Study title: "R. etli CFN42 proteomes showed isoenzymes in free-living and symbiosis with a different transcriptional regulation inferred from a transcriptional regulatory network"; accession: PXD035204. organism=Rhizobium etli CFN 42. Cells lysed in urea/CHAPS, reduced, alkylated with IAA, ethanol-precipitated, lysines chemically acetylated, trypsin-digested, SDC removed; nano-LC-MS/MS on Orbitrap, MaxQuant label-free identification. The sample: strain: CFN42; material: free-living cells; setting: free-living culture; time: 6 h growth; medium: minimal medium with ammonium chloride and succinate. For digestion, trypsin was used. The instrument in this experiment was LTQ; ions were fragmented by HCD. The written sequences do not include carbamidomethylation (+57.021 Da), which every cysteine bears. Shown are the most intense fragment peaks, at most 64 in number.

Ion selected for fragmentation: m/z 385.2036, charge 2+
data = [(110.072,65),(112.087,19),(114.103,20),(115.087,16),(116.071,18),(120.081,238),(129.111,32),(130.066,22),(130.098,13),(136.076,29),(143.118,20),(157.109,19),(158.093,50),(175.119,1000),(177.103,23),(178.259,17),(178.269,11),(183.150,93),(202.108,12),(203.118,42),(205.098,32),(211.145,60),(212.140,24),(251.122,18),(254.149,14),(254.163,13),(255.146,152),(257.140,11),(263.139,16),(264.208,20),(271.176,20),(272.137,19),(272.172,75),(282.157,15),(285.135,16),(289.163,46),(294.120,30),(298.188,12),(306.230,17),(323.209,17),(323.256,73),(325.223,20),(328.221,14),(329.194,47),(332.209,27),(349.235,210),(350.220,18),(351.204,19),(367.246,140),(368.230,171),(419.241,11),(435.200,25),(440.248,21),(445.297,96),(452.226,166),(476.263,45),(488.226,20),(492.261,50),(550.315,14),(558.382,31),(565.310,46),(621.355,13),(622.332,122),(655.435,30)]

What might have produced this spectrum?
1. FGIYGGR (firm, 98%)

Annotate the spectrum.
175.119: y1, 289.163: y3, 452.226: y4, 565.310: y5, 622.332: y6, 205.098: b2, 157.109: y1-H2O, 158.093: y1-NH3, 272.137: y3-NH3, 435.200: y4-NH3, 177.103: a2, 112.087: immonium R-NH3, 120.081: immonium F, 136.076: immonium Y

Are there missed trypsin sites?
Missed sites: 0.